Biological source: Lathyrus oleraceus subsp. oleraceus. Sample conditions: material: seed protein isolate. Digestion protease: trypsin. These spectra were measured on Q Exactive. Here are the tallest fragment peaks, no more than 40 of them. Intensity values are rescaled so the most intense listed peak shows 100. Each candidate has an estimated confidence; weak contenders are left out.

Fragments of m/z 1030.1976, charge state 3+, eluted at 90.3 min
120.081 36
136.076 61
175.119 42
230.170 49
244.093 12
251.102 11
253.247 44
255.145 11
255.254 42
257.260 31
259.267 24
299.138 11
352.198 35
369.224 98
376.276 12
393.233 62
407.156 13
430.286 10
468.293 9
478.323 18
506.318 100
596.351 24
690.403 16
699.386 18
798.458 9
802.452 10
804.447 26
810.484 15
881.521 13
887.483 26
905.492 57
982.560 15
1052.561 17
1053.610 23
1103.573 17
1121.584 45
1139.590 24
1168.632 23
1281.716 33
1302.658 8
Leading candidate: (tmt)-YIPSNTFSYYDQVLDATATLGAVPPR, almost certain, 99%
Mods: a TMT 6/10/11-plex tag on the N-terminus | Molecular formula: C139[13C]4H215N32[15N]O43 | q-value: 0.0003 | From protein: 5-methyltetrahydropteroyltriglutamate--homocysteine S-methyltransferase (KIW84_032937, A0A068LJH6) | Position in protein: 56-81 | Taxon: Pisum sativum | Precursor neutral mass: 3087.571 Da | Residues the ladder does not order: P3-S4, Y10-V13, T19-L20, G21-A22
Annotated peaks:
| m/z | ion |
|---|---|
| 120.08 | immonium F |
| 136.08 | immonium Y |
| 175.12 | y1 |
| 230.17 | cleaved tag |
| 244.09 | DQ internal |
| 251.10 | SY internal |
| 255.15 | y2-17 |
| 352.20 | y3-17 |
| 369.22 | y3 |
| 393.23 | b1 |
| 407.16 | YDQ internal |
| 468.29 | y4 |
| 478.32 | a2 |
| 506.32 | b2 |
| 596.35 | y6 |
| 690.40 | b4 |
| 804.45 | b5 |
| 810.48 | y8 |
| 881.52 | y9 |
| 887.48 | b6-18 |
| 905.49 | b6 |
| 982.56 | y10 |
| 1052.56 | b7 |
| 1053.61 | y11 |
| 1121.58 | b8-18 |
| 1139.59 | b8 |
| 1168.63 | y12 |
| 1281.72 | y13 |
| 1302.66 | b9 |